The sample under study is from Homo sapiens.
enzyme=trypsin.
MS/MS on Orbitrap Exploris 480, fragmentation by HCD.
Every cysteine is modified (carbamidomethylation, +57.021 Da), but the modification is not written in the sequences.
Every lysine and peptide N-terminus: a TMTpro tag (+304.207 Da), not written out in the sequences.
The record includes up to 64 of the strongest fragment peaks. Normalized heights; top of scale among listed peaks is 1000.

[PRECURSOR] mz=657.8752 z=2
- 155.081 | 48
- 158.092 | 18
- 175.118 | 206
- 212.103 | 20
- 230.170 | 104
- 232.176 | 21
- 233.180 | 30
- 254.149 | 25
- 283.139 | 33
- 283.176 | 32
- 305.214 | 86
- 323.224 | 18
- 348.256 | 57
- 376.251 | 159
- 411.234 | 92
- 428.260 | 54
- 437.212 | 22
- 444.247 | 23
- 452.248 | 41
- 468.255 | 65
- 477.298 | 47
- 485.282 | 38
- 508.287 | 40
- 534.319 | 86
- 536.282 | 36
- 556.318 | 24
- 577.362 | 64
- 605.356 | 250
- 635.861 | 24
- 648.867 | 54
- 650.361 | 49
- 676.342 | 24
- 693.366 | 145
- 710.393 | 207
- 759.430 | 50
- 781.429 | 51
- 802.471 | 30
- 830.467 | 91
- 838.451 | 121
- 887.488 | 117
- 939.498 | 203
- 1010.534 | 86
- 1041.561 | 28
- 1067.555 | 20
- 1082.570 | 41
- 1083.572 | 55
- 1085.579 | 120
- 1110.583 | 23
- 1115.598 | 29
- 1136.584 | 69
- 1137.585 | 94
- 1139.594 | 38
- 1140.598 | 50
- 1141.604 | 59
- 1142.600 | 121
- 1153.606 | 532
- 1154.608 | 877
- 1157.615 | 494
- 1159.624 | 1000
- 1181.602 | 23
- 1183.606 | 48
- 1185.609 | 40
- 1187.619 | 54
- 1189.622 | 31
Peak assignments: {"y(1)": 175.118, "y(4)": 428.260, "y(5)": 485.282, "y(6)": 556.318, "y(8)": 710.393, "y(9)": 781.429, "y(10)": 838.451, "y(11)": 939.498, "b(1)": 376.251, "b(2)": 477.298, "b(3)": 534.319, "b(4)": 605.356, "b(6)": 759.430, "b(7)": 830.467, "b(8)": 887.488, "b(10)": 1041.561, "y(1)-17": 158.092, "y(4)-17": 411.234, "y(5)-17": 468.255, "y(8)-17": 693.366, "a(1)": 348.256, "a(4)": 577.362, "a(7)": 802.471, "precursor-18^2": 648.867, "int GPG": 212.103, "int PGV": 254.149, "int GAPG": 283.139, "int PGAGPG": 437.212, "tag ion": 305.214}
First choice: ATGAPGAGPGVR (confidence 99%)
Calculated monoisotopic mass: 1313.7376 Da
Intensity explained: 36%
Cleavages seen: 9 of 11
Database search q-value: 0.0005
Protein: Sterol 26-hydroxylase, mitochondrial (CYP27A1, Q02318)
Protein's organism: Homo sapiens